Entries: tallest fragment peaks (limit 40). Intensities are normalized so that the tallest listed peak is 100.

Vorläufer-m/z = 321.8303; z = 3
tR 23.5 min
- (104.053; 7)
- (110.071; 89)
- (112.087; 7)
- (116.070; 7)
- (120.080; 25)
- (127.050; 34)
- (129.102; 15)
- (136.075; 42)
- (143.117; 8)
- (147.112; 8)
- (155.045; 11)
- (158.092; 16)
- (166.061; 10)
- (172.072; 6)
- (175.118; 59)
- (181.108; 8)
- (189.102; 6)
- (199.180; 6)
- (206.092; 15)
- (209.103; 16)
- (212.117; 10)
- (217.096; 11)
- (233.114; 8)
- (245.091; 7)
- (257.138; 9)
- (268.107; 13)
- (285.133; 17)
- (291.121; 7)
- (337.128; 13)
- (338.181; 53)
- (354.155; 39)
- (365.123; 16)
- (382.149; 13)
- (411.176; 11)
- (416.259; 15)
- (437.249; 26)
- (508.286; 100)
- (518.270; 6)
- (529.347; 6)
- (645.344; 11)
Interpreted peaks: 175.118 y1, 338.181 y2, 437.249 y3, 508.286 y4, 645.344 y5, 172.072 b2, 158.092 y1-NH3, 155.045 b2-NH3, 181.108 internal HA-CO, 209.103 internal HA, 257.138 internal FH-CO, 285.133 internal FH, 110.071 imm H, 112.087 imm R-NH3, 120.080 imm F, 136.075 imm Y
Candidate peptides:
1. GNFHAVYR | very high, 99%
Modifications: none | Calculated mass: 962.4722 Da | Matched intensity: 63% | Protein: Protein S100-A8 (S100A8, P05109) | Position in protein: 24-31 | Organism: Homo sapiens | Measured neutral mass: 962.469 Da

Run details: Species listed for the study: Mycobacterium tuberculosis and Homo sapiens. Protein digestion was performed with trypsin. Fragment spectra were generated by HCD and measured on Q Exactive.